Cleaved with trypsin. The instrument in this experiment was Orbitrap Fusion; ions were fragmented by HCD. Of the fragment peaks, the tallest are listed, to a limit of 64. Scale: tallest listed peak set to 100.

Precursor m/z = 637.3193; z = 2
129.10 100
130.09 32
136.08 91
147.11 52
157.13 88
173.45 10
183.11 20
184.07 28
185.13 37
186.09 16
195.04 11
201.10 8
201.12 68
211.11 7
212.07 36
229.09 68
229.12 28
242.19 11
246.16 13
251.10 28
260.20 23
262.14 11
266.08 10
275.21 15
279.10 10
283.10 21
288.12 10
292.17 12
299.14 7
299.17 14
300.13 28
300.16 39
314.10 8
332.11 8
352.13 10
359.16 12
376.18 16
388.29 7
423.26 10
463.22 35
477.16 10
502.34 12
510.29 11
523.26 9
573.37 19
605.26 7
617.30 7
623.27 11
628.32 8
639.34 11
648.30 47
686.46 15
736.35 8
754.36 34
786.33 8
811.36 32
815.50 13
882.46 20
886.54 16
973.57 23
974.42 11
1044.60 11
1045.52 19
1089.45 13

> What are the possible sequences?
EVYKDESYLK
Est. probability: 99%
Competing matches: none

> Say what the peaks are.
ion	m/z
y1-H2O+	129.10
y1-NH3+	130.09
immonium Y	136.08
y1+	147.11
a2+	201.12
b2-H2O+	211.11
b2+	229.12
y2-H2O+	242.19
y2+	260.20
internal-DES-H2O	314.10
internal-DES	332.11
y3+	423.26
y4+	510.29
y8++	523.26
b5-H2O+	617.30
precursor-H2O++	628.32
y5+	639.34
y6-H2O+	736.35
y6+	754.36
y7+	882.46
y8+	1045.52
Likely co-fragmented peptide: NNASAEIANLKK, charge 2, m/z 636.85; its peaks: b2+ 229.09, y2+ 275.21, b3+ 300.13, y3+ 388.29, y4+ 502.34, y5+ 573.37, y6+ 686.46, y7+ 815.50, y8+ 886.54, y9+ 973.57, y10+ 1044.60